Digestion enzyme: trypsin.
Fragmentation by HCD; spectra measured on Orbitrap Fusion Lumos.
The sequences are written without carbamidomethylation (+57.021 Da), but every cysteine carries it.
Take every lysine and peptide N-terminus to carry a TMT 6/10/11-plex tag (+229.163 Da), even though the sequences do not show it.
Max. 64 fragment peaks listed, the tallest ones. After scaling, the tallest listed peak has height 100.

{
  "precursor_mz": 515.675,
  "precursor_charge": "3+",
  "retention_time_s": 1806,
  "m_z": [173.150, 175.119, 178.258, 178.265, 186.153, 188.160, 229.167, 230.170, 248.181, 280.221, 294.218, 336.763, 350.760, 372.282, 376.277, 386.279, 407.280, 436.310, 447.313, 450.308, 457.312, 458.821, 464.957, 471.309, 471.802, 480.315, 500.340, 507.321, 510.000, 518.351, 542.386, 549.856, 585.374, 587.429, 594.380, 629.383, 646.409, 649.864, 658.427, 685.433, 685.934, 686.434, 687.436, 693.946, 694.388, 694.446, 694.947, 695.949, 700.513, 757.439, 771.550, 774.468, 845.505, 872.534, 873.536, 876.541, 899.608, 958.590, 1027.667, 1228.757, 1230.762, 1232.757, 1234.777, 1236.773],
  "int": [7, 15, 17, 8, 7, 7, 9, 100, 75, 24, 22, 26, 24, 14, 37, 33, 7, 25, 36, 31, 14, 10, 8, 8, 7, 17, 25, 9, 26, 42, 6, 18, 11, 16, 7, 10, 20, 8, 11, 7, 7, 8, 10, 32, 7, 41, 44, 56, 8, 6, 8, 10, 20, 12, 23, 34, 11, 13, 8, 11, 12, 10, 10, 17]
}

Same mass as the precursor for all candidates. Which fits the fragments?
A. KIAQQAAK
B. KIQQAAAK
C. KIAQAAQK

Result: A, KIAQQAAK. Matching the b and y ions to the spectrum gives 18 for A, 12 for B and 14 for C.

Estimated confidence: 0.99
Identified fragments: 376.277 (y1), 447.313 (y2), 518.351 (y3), 646.409 (y4), 774.468 (y5), 845.505 (y6), 958.590 (y7), 587.429 (b1), 294.218 (b1++), 700.513 (b2), 350.760 (b2++), 771.550 (b3), 386.279 (b3++), 899.608 (b4), 450.308 (b4++), 1027.667 (b5), 549.856 (b6++), 585.374 (b7++), 500.340 (y3-H2O), 629.383 (y4-NH3), 757.439 (y5-NH3), 510.000 (prec-NH3+++), 230.170 (intact tag)